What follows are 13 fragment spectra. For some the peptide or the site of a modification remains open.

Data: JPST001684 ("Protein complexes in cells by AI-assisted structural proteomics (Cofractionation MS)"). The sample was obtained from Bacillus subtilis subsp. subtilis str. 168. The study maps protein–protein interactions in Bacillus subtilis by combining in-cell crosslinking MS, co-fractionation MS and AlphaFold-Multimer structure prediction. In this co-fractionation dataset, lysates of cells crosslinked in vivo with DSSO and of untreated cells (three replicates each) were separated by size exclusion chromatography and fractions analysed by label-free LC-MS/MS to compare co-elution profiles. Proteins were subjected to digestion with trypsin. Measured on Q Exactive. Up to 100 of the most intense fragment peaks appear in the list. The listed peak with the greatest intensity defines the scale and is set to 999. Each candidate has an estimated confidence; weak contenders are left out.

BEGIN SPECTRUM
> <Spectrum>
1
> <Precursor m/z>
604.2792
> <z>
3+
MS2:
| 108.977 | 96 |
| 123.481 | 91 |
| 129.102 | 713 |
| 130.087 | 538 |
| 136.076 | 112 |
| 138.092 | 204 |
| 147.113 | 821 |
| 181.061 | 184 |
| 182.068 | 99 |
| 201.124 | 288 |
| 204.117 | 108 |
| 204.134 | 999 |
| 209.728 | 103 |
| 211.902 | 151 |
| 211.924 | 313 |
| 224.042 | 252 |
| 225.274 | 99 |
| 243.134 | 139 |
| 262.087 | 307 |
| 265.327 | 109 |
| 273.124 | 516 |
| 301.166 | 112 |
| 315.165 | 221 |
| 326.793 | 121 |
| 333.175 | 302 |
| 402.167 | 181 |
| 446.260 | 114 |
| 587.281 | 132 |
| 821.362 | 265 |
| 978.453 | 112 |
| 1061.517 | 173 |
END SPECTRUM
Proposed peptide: unidentified
Neutral mass: 1809.816 Da

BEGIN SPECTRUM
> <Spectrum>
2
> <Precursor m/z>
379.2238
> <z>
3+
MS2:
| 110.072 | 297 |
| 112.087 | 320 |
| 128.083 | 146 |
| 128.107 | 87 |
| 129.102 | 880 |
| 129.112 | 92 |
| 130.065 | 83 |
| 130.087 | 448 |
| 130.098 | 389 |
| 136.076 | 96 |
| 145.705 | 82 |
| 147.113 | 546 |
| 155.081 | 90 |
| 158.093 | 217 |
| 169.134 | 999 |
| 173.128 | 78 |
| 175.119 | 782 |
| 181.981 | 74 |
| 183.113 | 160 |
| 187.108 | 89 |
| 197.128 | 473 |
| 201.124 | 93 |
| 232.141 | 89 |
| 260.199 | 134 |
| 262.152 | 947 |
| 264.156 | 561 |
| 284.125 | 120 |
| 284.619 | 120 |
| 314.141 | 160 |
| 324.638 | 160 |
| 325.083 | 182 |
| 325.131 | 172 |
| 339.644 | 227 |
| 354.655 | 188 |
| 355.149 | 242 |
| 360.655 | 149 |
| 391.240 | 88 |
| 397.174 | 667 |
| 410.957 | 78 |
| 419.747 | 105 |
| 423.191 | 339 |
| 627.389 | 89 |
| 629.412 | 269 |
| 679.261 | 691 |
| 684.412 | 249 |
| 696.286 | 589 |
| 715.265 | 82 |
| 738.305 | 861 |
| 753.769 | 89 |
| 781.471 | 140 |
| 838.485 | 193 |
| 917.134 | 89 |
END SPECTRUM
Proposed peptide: not identified
Neutral mass: 1134.650 Da

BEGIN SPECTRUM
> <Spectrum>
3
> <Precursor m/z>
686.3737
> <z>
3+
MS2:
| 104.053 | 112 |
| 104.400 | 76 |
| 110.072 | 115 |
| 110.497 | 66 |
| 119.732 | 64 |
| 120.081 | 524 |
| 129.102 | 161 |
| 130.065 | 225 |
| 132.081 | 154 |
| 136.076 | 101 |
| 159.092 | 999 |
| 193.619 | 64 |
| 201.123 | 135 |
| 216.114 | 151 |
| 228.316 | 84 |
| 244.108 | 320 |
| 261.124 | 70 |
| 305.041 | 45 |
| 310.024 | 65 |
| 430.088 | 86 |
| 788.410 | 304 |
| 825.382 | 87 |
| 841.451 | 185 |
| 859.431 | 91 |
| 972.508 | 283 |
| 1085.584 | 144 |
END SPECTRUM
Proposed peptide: LRGELSQGMILAGEADGVLK
Certainty: low
Neutral mass: 2056.099 Da
What each peak is: 788.410 (y8) | 972.508 (b9) | 841.451 (b8) | 129.102 (y1-H2O) | 1085.584 (b10) | 104.053 (imm(M))

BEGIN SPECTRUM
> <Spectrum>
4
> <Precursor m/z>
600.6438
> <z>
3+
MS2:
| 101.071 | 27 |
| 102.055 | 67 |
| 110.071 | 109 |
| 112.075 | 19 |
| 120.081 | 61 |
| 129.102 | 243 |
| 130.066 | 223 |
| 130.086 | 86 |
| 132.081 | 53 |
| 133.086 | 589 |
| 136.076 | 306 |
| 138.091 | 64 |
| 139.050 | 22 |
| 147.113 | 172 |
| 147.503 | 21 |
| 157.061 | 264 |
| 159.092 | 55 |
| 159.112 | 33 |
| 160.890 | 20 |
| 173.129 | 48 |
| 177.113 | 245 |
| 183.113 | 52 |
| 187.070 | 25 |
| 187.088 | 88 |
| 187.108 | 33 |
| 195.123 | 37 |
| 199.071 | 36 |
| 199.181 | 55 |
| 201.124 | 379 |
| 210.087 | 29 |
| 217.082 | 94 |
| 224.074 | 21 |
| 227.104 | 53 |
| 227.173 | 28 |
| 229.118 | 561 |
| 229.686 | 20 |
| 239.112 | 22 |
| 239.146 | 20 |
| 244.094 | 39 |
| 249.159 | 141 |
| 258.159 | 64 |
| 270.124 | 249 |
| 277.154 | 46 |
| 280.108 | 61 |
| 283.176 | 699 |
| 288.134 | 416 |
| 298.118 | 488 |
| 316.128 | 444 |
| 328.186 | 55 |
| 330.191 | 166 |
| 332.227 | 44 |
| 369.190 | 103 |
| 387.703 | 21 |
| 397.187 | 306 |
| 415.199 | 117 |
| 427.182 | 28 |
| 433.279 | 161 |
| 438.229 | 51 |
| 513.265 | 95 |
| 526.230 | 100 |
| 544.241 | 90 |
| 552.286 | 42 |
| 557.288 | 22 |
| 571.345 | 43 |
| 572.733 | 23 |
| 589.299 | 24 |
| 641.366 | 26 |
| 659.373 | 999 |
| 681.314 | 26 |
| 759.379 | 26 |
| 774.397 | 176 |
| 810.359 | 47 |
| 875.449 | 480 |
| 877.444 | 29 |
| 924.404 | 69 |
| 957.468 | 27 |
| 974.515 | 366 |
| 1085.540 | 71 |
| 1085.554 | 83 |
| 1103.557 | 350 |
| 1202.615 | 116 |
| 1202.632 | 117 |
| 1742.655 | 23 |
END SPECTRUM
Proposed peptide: no peptide assigned
Neutral mass: 1798.910 Da

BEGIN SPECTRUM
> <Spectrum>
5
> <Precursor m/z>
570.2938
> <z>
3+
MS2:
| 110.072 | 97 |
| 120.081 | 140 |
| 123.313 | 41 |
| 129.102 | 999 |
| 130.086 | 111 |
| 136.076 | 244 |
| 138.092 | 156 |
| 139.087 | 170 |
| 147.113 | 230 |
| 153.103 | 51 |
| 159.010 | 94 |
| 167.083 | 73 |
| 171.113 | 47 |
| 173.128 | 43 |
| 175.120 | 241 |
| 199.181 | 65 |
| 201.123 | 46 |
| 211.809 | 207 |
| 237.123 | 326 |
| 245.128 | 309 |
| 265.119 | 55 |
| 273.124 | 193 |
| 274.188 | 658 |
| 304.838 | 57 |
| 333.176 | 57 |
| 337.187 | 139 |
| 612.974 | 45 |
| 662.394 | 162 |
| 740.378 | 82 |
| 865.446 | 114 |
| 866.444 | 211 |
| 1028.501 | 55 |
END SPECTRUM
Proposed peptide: none found
Neutral mass: 1707.860 Da

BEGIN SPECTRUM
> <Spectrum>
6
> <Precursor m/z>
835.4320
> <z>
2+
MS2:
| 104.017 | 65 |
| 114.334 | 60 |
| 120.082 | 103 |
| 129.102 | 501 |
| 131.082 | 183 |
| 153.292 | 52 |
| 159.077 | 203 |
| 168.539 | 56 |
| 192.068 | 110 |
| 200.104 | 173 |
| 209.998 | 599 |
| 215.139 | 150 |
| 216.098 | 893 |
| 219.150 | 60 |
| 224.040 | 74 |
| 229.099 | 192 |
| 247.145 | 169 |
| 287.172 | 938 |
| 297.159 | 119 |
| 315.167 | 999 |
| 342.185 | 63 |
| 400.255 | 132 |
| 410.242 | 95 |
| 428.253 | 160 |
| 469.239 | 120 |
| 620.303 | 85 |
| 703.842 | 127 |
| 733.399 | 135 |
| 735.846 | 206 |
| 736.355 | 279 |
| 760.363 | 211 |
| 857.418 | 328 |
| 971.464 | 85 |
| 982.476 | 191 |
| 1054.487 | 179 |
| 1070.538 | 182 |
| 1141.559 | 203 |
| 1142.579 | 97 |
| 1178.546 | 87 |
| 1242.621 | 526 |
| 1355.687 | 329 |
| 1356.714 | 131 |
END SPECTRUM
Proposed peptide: IEKGGNGMPSGLVPADK
Certainty: very low
Neutral mass: 1668.849 Da
What each peak is: 315.167 (y3-H2O) | 1242.621 (y13) | 129.102 (y1-H2O) | 1141.559 (b12) | 428.253 (b4) | 215.139 (a2) | 400.255 (a4) | 410.242 (b4-H2O) | 971.464 (b10)

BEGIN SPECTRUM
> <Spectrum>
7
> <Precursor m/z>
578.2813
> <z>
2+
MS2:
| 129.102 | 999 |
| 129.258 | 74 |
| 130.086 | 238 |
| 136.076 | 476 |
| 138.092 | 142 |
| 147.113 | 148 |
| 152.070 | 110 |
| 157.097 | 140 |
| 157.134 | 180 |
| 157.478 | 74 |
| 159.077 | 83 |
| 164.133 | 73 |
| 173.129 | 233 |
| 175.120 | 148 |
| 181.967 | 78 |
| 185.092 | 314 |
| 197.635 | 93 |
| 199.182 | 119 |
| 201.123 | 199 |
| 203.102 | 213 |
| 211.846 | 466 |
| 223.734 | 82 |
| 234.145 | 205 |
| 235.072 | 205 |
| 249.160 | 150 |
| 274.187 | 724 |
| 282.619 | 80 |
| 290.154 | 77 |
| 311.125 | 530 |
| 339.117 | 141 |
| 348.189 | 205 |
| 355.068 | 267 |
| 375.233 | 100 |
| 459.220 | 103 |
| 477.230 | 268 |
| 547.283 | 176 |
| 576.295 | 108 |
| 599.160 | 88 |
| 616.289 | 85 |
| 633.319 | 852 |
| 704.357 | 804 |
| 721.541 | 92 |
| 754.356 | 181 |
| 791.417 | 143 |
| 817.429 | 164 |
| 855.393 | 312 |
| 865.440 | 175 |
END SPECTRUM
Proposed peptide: none found
Neutral mass: 1154.548 Da

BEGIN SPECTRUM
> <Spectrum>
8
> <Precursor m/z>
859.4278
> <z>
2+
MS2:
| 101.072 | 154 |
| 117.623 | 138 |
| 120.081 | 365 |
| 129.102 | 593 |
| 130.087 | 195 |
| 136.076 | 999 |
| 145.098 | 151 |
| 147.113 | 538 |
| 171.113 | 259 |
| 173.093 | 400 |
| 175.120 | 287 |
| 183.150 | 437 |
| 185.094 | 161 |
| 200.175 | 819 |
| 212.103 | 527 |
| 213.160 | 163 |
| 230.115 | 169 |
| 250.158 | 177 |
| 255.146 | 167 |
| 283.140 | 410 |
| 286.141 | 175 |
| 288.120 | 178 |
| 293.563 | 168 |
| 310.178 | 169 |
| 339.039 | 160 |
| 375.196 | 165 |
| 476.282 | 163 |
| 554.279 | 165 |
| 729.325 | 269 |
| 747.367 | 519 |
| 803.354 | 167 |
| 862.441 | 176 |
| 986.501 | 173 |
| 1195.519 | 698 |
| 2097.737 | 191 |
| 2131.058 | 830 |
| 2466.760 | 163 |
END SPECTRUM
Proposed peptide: no reliable match
Neutral mass: 1716.841 Da

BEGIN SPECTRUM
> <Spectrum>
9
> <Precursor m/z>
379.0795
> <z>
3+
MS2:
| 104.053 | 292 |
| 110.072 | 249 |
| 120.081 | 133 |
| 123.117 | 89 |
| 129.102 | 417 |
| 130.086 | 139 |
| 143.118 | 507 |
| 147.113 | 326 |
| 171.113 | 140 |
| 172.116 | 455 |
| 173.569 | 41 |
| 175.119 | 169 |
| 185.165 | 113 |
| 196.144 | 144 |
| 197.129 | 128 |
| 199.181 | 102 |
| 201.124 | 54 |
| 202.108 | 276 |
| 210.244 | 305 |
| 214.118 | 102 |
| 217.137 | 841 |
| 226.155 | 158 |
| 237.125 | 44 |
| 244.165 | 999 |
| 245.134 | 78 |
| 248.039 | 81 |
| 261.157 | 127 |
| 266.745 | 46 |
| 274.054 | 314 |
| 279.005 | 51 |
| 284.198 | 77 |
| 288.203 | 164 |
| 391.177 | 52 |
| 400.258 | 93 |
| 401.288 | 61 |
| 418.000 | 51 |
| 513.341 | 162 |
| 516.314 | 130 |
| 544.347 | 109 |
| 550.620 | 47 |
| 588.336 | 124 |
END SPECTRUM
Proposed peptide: no confident match
Neutral mass: 1134.217 Da

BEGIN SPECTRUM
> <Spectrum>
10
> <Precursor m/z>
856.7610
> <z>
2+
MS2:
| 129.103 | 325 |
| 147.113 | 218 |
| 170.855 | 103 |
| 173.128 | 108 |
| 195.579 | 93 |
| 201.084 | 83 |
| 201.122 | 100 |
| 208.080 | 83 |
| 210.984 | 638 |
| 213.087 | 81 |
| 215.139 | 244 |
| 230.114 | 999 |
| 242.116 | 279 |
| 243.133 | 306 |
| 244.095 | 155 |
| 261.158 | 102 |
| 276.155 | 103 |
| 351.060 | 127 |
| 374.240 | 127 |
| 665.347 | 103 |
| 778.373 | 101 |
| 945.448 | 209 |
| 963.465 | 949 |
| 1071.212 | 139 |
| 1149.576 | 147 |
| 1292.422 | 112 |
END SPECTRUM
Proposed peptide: not identified
Neutral mass: 1711.507 Da

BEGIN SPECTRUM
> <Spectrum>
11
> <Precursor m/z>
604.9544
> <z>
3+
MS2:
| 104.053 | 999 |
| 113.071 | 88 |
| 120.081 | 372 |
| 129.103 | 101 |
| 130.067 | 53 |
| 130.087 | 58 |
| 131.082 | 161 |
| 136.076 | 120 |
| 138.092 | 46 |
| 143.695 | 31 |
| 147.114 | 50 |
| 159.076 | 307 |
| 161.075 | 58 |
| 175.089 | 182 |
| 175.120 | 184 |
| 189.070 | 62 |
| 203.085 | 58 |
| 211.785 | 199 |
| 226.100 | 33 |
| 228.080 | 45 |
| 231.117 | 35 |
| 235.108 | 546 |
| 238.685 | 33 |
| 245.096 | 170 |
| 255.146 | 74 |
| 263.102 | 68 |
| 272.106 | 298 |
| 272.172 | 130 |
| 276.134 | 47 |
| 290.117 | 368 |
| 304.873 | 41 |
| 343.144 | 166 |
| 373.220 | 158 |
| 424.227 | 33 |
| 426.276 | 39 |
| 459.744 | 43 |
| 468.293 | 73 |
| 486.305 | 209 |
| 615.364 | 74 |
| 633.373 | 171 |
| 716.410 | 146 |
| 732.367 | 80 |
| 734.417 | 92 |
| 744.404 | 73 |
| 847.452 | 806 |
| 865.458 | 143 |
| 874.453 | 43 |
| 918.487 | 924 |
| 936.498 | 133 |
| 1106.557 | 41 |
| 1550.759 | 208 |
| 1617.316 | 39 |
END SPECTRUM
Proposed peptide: DFSGYVDREILNNDR
Certainty: very low
Neutral mass: 1811.841 Da
What each peak is: 235.108 (a2) | 120.081 (imm(F)) | 1550.759 (y13) | 175.120 (y1) | 245.096 (b2-H2O) | 136.076 (imm(Y)) | 732.367 (y12++) | 744.404 (y6) | 263.102 (b2)

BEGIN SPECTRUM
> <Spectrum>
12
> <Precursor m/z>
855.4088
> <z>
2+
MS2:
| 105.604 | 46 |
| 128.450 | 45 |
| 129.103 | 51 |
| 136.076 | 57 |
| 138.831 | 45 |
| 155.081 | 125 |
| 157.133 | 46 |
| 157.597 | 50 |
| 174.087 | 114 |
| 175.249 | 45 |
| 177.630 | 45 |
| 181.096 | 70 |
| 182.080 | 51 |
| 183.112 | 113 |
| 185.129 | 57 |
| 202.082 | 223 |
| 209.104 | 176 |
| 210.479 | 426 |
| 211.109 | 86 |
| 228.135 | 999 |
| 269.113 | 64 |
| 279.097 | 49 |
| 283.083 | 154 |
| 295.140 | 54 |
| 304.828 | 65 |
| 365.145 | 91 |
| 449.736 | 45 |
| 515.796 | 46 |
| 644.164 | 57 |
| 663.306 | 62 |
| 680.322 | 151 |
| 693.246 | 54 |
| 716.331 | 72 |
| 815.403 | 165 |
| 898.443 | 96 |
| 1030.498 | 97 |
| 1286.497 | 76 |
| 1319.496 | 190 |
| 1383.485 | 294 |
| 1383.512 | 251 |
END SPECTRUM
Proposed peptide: none found
Neutral mass: 1708.803 Da

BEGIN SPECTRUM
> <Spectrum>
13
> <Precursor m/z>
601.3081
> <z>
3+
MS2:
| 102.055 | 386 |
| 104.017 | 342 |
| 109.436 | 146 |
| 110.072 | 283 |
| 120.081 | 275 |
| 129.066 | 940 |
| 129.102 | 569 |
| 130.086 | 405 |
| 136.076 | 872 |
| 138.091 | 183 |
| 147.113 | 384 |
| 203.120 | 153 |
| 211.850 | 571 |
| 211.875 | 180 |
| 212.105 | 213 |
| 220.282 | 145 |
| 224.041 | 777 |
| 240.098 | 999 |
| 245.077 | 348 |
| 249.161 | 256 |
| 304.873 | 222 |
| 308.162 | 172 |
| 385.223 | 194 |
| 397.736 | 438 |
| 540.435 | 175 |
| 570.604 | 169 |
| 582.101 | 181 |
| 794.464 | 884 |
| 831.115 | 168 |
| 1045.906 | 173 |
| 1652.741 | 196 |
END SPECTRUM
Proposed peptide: unassigned
Neutral mass: 1800.902 Da